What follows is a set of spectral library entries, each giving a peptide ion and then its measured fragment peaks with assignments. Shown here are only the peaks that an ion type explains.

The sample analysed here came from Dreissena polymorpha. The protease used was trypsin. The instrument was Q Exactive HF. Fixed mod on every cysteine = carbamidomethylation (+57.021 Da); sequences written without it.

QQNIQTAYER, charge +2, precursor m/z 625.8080
767.369	100 y6+
616.805	79 parent-H2O++
994.491	73 y8+
240.097	66 b2-NH3+
354.142	64 b3-NH3+
175.119	60 y1+
136.076	59 immonium Y
639.310	59 y5+
467.225	43 y3+
239.115	35 b2-H2O+
538.263	29 y4+
880.455	29 y7+
750.343	27 y6-NH3+
101.071	26 a1+
353.155	19 b3-H2O+
Assignment confidence: 99%

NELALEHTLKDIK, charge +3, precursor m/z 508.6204
129.102	100 y1-H2O+
260.197	62 y2+
147.113	56 y1+
110.072	37 immonium H
130.086	33 y1-NH3+
216.098	33 a2+
244.094	22 b2+
226.082	16 b2-H2O+
185.129	16 int LA
854.508	15 y7+
215.139	14 int TL
584.340	12 y10++
157.134	11 int LA-CO
548.820	10 y9++
717.455	9 y6+
267.110	5 int EH
380.192	5 int LEH
375.225	5 y3+
Assignment confidence: 99%

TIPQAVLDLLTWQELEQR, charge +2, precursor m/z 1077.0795
1089.525	100 y8+
1543.819	98 y12+
1430.722	95 y11+
297.156	94 int PQA
1202.605	87 y9+
226.118	79 int PQ
1315.687	70 y10+
396.223	61 int PQAV
988.487	50 y7+
624.336	44 int PQAVLD
175.119	42 y1+
1642.890	36 y13+
1713.910	20 y14+
303.177	20 y2+
1939.047	19 y16+
802.407	15 y6+
215.139	14 b2+
509.306	12 int PQAVL
545.300	12 y4+
432.219	12 y3+
187.144	11 a2+
Assignment confidence: 99%

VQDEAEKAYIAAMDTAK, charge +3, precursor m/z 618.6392
129.102	100 y1-H2O+
707.338	87 y7+
136.076	52 immonium Y
636.303	42 y6+
228.134	39 b2+
147.113	38 y1+
1054.524	37 y10+
319.198	37 y3+
820.428	36 y8+
983.483	36 y9+
211.108	30 b2-NH3+
565.267	27 y5+
245.076	26 int DE
434.223	24 y4+
130.086	23 y1-NH3+
316.114	22 int DEA
218.151	18 y2+
814.389	15 y15++ 13C
871.415	15 b8+
217.082	13 int DT
445.157	13 int DEAE
813.888	12 y15++
201.087	11 int EA
1182.619	11 y11+
Assignment confidence: 99%